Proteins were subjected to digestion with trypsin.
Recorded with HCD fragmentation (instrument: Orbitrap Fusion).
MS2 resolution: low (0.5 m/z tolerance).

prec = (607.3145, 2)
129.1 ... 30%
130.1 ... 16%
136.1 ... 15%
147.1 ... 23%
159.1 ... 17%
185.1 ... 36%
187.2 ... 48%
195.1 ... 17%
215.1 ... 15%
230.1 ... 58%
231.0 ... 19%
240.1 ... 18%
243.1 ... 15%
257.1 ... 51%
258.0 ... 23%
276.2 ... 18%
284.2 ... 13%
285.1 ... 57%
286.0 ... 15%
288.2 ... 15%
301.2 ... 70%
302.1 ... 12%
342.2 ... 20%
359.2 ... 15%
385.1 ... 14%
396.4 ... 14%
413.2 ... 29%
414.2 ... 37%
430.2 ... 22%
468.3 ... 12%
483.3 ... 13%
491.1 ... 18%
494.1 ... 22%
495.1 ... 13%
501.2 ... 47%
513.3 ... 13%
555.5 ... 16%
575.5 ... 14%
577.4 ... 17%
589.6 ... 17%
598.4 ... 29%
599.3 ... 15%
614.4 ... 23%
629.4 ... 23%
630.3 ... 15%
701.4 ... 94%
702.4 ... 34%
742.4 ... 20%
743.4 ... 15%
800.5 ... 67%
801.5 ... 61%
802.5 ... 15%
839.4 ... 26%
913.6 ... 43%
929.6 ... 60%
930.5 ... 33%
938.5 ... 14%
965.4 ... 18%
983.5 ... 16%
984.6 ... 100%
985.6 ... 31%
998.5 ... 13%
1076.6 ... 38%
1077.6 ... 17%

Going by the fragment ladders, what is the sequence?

The precursor appears at m/z 607.3145 with charge 2+; its neutral mass is 1212.614 Da.

The y series goes from the C-terminus, and its starting value is water plus a proton (19.018):
y1 147.1: +128.1 = K/Q
y2 276.2: +129.1 = E
y? 929.6: +653.4 = a gap (residues unknown)
y? 1076.6: +147.0 = F
Between the last y ion and the whole peptide (MH+): 137.0 = H

b series, read from the N-terminus, starting from a proton (1.007):
b2 285.1: +284.1 = perhaps F + H, or H + M(+15.99), or K/Q + R (order unknown)
b3 342.2: +57.1 = G
b4 413.2: +71.0 = A
b? 839.4: +426.2 = a gap (residues unknown)
b? 938.5: +99.1 = V
Remainder from the last b ion to MH+ minus water: 257.1 = perhaps A + W, or C(+57.02) + P, or E + K/Q, or R + T (order unknown)

Result: HFGA{426.2}VE(K/Q), incomplete where a mass is shown.

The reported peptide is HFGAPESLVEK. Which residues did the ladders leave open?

426.2: PESL, 426.211 by calculation
Its calculated mass is 1212.614 Da, and the precursor gives 1212.614.

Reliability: almost certain, 99%
Fragment ions:
- y(1) +K, 147.1
- y(2) +E, 276.2
- y(5)^2+ +SLV, 288.2
- y(9), 929.6
- y(10) +F, 1076.6
- b(2) +HF, 285.1
- b(3) +G, 342.2
- b(4) +A, 413.2
- b(8), 839.4
- b(9) +V, 938.5
- y(1)-H2O, 129.1
- a(2), 257.1
- a(4), 385.1
- prec-H2O^2+, 598.4
- y(9) 13C, 930.5
- y(10) 13C, 1077.6